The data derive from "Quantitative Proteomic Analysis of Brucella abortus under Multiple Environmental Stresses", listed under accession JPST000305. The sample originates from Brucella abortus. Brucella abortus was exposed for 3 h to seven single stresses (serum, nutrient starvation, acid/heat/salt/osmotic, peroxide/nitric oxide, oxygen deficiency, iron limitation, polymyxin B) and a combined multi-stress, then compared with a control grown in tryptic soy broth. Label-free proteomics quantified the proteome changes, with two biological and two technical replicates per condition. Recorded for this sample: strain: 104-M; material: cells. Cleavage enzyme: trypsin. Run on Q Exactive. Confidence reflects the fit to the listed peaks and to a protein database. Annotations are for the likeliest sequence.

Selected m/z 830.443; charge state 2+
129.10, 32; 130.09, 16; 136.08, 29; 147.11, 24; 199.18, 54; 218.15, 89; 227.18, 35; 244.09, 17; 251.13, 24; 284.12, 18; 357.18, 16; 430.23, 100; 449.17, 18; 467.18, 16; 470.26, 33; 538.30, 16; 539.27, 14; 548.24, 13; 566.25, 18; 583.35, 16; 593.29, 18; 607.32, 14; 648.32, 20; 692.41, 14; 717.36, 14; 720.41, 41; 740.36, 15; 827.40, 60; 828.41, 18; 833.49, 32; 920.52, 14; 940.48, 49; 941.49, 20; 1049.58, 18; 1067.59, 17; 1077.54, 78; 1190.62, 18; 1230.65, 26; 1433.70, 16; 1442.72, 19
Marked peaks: 147.11 y1 +K | 218.15 y2 +A | 430.23 y4 +PD | 593.29 y5 +Y | 740.36 y6 +F | 827.40 y7 +S | 940.48 y8 +L | 1077.54 y9 +H | 539.27 y9++ | 1190.62 y10 +I | 1433.70 y12 +EN | 717.36 y12++ | 227.18 b2 +IL | 470.26 b4 +EN | 583.35 b5 +I | 720.41 b6 +H | 833.49 b7 +L | 920.52 b8 +S | 1067.59 b9 +F | 1230.65 b10 +Y | 1442.72 b12 +PD | 129.10 y1-H2O | 130.09 y1-NH3 | 1049.58 b9-H2O | 607.32 b10-NH3++ | 199.18 a2 | 692.41 a6 | 244.09 internal EN | 284.12 internal PDA | 357.18 internal LEN | 136.08 immonium Y
Peptide call: ILENIHLSFYPDAK (very strong, 99%)
Modifications: none | Chemical formula: C78H118N18O22 | Measured neutral mass: 1658.871 Da | Stretches of unproven order: E3-N4, P11-D12